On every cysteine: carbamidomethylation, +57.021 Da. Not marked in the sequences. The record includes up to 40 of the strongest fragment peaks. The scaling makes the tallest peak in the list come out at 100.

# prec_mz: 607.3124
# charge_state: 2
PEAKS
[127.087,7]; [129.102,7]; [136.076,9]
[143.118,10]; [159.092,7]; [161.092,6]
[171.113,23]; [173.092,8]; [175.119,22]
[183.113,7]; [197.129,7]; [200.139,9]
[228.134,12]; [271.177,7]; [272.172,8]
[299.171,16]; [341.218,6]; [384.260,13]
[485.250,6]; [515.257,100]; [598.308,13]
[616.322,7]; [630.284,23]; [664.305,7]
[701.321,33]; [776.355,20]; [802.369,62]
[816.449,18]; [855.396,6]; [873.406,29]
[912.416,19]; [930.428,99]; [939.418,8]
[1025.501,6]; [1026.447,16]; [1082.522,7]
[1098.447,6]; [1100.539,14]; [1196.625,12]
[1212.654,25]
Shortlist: {"LGLGATADPNER": "99%"}
Modifications: none
Molecular formula: C50H84N16O19
Share of listed intensity explained: 71%
Source protein: Calcium homeostasis endoplasmic reticulum protein-like (LOC104248234, A0A1U7YF76)
Precursor neutral mass: 1212.610 Da
Stretches of unproven order: P9-E11
Annotated peaks: 143.118 = a2+, 171.113 = b2+, 173.092 = int. AT, 175.119 = y1+, 228.134 = int. GLG, 299.171 = int. GLGA, 341.218 = b4+, 515.257 = y4+, 598.308 = precursor-H2O++, 630.284 = y5+, 701.321 = y6+, 802.369 = y7+, 855.396 = y8-H2O+, 873.406 = y8+, 912.416 = y9-H2O+, 930.428 = y9+, 1025.501 = y10-H2O+, 1082.522 = y11-H2O+, 1100.539 = y11+

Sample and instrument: Source species: Nicotiana benthamiana. The sample: material: leaf nuclear fractions and isolated Cajal bodies; extract: fluorescence-activated sorted nuclei and particles, crosslink reversed; method: label-free, Orbitrap Exploris 480, top20 HCD; pooled peak list. Digestion of the proteins employed trypsin. Multiply charged fragments may be listed at their singly charged m/z, since the data were charge-deconvoluted.